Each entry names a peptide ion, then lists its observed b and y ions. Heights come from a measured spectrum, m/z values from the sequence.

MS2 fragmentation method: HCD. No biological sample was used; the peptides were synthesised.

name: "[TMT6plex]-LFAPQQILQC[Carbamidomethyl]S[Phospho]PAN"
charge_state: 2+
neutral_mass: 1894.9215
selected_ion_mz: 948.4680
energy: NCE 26
peak_mz: [301.151,343.254,468.149,490.323,561.360,628.180,756.238,786.471,869.322,914.530,1027.614,1140.698,1268.756,1335.576,1428.787]
i: [730,130,340,230,840,460,270,240,480,430,1000,830,1000,140,210]
assignment: ["y3","b1","y4","b2","b3","y5","y6","b5","y7","b6","b7","b8","b9","y11","b10"]

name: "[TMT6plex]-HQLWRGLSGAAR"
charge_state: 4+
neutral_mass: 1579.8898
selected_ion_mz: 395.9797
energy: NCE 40
peak_mz: [175.119,184.118,246.156,248.147,317.193,317.522,367.229,374.215,394.230,461.247,475.780,487.270,495.288,504.290,543.812,574.331,608.372,631.352,794.451]
i: [1000,320,220,100,150,30,810,430,90,330,70,250,230,50,130,70,90,360,40]
assignment: ["y1","b1^2","y2","b2^2","y3","b5^3","b1","y4","y8^2","y5","b5^2","y9^2","b2","b6^2","y10^2","y6","b3","y7","b4"]

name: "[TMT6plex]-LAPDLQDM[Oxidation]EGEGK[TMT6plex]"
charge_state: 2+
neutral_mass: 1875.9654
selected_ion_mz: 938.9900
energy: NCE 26
peak_mz: [343.254,376.276,414.291,433.297,511.344,562.340,619.361,626.371,732.348,739.455,748.404,767.866,867.514,895.439,982.541,1010.466,1129.576,1138.525,1251.609,1258.619,1366.636,1444.683,1463.689,1501.704,1534.726]
i: [480,70,1000,300,20,40,220,580,170,90,70,190,100,310,420,90,20,70,280,70,20,100,440,20,150]
assignment: ["b1","y1","b2","y2","b3","y3","y4","b4","y11^2","b5","y5","y12^2","b6","y6","b7","y7","b8","y8","y9","b9","y10","b11","y11","b12","y12"]

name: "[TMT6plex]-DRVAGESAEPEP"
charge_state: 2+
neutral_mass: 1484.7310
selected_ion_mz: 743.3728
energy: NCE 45
peak_mz: [116.071,245.113,342.166,345.197,429.238,472.754,501.298,508.272,572.793,621.320,857.468,944.500,1015.537,1144.580]
i: [1000,94,170,245,396,604,170,377,415,170,170,245,245,283]
assignment: ["y1","y2","y3","b1","b6^2","b7^2","b2","b8^2","b9^2","b10^2","b6","b7","b8","b9"]

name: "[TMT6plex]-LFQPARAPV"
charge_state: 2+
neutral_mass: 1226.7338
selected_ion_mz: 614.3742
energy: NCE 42
peak_mz: [215.139,286.176,305.687,343.254,442.277,471.790,490.323,513.314,610.367,618.381,715.434,738.426,786.471,885.494]
i: [810,90,20,610,80,530,520,20,400,1000,20,100,220,370]
assignment: ["y2","y3","y6^2","b1","y4","b6^2","b2","y5","y6","b3","b4","y7","b5","y8"]

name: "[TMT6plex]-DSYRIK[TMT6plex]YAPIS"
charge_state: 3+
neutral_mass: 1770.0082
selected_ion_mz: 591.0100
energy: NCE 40
peak_mz: [106.050,219.134,316.187,345.197,376.200,432.229,588.869,670.400,692.903,713.916,728.422,751.394,776.948,864.478]
i: [254,203,576,1000,288,305,203,407,322,407,356,68,85,153]
assignment: ["y1","y2","y3","b1","b4^2","b2","y8^2","y9^2","b7^2","y10^2","b8^2","b4","b9^2","b5"]

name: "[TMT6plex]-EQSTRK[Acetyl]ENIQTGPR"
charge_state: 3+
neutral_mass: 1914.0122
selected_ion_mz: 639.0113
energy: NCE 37
peak_mz: [175.119,272.172,329.193,359.213,416.230,430.241,487.271,501.283,558.299,565.804,574.303,620.841,622.825,671.383,675.351,679.367,714.881,743.397,778.911,785.426,793.920,822.431,831.452,870.958,914.469,1084.575]
i: [240,130,290,360,330,450,300,100,530,440,310,60,1000,450,260,470,140,870,520,720,300,450,540,250,360,320]
assignment: ["y1","y2","y3","b1","b5^2","y4","b2","b6^2","y5","b7^2","b3","y10^2","b8^2","y6","b4","b9^2","y12^2","b10^2","y13^2","y7","b11^2","b12^2","b5","b13^2","y8","y9"]

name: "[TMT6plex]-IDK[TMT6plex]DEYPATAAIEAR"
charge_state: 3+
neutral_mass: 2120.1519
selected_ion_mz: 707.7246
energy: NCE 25
peak_mz: [175.119,246.156,343.254,375.199,408.273,450.251,458.281,465.787,488.283,530.308,559.320,611.840,630.357,660.366,695.885,731.405,746.408,781.927,802.442,817.445,832.446,873.988,889.960,899.495,938.509,974.027,1062.558,1191.600]
i: [120,860,60,30,40,100,190,1000,20,400,30,780,40,50,100,40,60,80,20,160,140,70,40,160,340,50,50,60]
assignment: ["y1","y2","b1","y3","b3^2","y9^2","b2","b4^2","y4","b5^2","y5","b6^2","y6","b7^2","b8^2","y7","b9^2","b10^2","y8","b11^2","y13^2","b12^2","y14^2","y9","b13^2","b14^2","y10","y11"]

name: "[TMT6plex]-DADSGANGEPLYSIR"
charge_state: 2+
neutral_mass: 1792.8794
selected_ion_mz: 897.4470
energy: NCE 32
peak_mz: [175.119,288.203,345.197,375.235,416.234,531.261,538.298,618.293,651.382,675.315,746.352,748.435,860.395,877.478,917.416,934.499,1046.459,1048.542,1119.579,1143.512,1176.601,1256.596,1263.633,1378.660,1419.659,1449.697,1506.691,1619.775]
i: [350,60,370,110,160,1000,80,130,20,110,160,820,180,40,130,130,920,130,60,30,140,140,730,120,70,250,50,100]
assignment: ["y1","y2","b1","y3","b2","b3","y4","b4","y5","b5","b6","y6","b7","y7","b8","y8","b9","y9","y10","b10","y11","b11","y12","y13","b12","y14","b13","b14"]